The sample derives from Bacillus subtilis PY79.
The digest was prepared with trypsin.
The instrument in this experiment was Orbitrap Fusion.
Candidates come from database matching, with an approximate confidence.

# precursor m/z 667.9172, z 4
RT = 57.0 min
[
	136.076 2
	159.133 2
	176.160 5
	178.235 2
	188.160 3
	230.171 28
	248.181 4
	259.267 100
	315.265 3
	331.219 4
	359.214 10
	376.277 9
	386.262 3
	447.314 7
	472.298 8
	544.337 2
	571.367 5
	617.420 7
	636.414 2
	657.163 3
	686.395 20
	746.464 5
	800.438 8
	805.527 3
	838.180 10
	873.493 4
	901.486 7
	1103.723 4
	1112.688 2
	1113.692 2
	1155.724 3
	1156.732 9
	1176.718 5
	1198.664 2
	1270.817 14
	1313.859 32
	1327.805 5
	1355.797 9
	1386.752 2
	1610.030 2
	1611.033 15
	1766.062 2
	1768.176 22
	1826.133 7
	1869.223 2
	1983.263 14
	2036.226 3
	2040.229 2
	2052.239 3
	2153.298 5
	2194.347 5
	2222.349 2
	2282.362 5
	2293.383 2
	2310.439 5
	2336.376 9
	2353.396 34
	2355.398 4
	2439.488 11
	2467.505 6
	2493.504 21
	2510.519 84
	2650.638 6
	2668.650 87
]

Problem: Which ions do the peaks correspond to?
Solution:
cleaved tag: 230.171
a1: 331.219
b1: 359.214
y1: 376.277
y2: 447.314
b2: 472.298
b3: 571.367
y4: 617.420
b4: 686.395
y5: 746.464
b5: 800.438
a6: 873.493
b6: 901.486
y6: 1103.723
y15²⁺: 1155.724
y8: 1313.859
a8: 1327.805
b8: 1355.797
y10: 1768.176
y11: 1869.223
y12: 1983.263
b12: 2052.239
a14: 2194.347
b14: 2222.349
b15: 2293.383
y15: 2310.439
parent: 2668.650

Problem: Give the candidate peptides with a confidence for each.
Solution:
- [TMT6plex]-ELVDNTPK[TMT6plex]PLK[TMT6plex]EGIAK[TMT6plex], high

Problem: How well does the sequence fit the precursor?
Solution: By calculation the m/z is 667.9159, which means an error of +1.9 ppm.

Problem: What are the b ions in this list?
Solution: b1, b2, b3, b4, b5, b6, b8, b12, b14 and b15.

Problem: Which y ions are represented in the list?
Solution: y1, y2, y4, y5, y6, y8, y10, y11, y12 and y15.

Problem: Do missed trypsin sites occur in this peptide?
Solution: 1 (after K11).